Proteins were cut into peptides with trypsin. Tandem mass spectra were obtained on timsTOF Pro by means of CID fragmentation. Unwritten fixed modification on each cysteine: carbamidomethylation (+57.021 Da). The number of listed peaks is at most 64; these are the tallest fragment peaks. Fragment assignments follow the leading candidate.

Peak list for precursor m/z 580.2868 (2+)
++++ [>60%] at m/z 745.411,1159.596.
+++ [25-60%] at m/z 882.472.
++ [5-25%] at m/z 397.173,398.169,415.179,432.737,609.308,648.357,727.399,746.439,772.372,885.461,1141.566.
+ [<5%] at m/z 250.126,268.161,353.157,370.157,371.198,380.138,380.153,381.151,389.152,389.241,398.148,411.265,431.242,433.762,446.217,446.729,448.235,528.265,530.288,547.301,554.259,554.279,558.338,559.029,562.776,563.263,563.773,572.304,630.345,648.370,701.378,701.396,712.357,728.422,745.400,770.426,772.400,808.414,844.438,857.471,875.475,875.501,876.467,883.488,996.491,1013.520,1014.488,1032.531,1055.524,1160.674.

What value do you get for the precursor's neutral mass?
1158.559 Da. Working: subtract the proton mass 1.00728 from the m/z, then multiply by 2.

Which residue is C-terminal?
R = arginine.

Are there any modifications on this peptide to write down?
Modifications to report: none.

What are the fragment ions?
- b3-NH3, 398.148
- int(PTVI), 411.265
- b3, 415.179
- y7-H2O²⁺, 432.737
- y3, 448.235
- y4-NH3, 530.288
- y4, 547.301
- y5-H2O, 630.345
- y5, 648.357
- b6, 712.357
- y6-H2O, 727.399
- y6, 745.400
- b7-NH3, 808.414
- y7, 882.472

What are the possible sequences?
1. NYHPTVICR - almost certain

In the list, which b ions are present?
b3 and b6.

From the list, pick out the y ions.
y3, y4, y5, y6 and y7.

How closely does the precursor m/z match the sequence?
The m/z calculates to 580.2875, so the error is -1.2 ppm.